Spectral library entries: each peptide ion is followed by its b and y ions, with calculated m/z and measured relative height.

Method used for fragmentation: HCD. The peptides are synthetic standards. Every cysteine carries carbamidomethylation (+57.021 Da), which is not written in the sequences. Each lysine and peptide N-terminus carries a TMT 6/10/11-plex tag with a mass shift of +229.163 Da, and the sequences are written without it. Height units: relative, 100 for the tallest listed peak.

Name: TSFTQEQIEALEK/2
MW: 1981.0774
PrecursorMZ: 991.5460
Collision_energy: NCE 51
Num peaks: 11
331.218 94 b1
376.276 32 y1
418.250 100 b2
505.318 12 y2
565.318 51 b3
618.402 5 y3
666.366 27 b4
689.440 4 y4
794.425 19 b5
923.467 13 b6
1051.526 4 b7

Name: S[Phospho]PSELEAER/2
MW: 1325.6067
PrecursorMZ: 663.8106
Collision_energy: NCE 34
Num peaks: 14
175.119 72 y1
304.162 5 y2
375.199 40 y3
397.169 98 b1
504.241 8 y4
617.325 27 y5
710.296 12 b4
746.368 7 y6
823.380 8 b5
833.400 7 y7
930.453 100 y8
952.423 10 b6
1023.460 4 b7
1152.502 4 b8

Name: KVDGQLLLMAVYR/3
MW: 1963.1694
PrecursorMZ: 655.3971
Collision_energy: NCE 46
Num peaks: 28
175.119 52 y1
294.218 11 b1++
338.182 10 y2
343.752 4 b2++
401.265 62 b3++
429.776 17 b4++
437.251 5 y3
493.805 100 b5++
508.288 14 y4
550.347 79 b6++
587.428 9 b1
606.889 50 b7++
639.328 19 y5
663.431 11 b8++
686.497 2 b2
752.412 18 y6
801.523 9 b3
858.545 4 b4
865.496 15 y7
978.581 7 y8
986.604 14 b5
1099.688 5 b6
1106.639 1 y9
1163.661 21 y10
1212.772 3 b7
1278.688 5 y11
1325.856 1 b8
1377.756 4 y12

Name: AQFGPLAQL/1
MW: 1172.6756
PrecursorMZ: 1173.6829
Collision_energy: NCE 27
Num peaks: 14
260.160 3 y2
301.207 11 b1
331.198 1 y3
429.266 48 b2
541.334 14 y5
576.334 76 b3
598.356 12 y6
633.356 64 b4
730.409 6 b5
745.424 13 y7
843.493 58 b6
873.483 15 y8
914.530 100 b7
1042.588 95 b8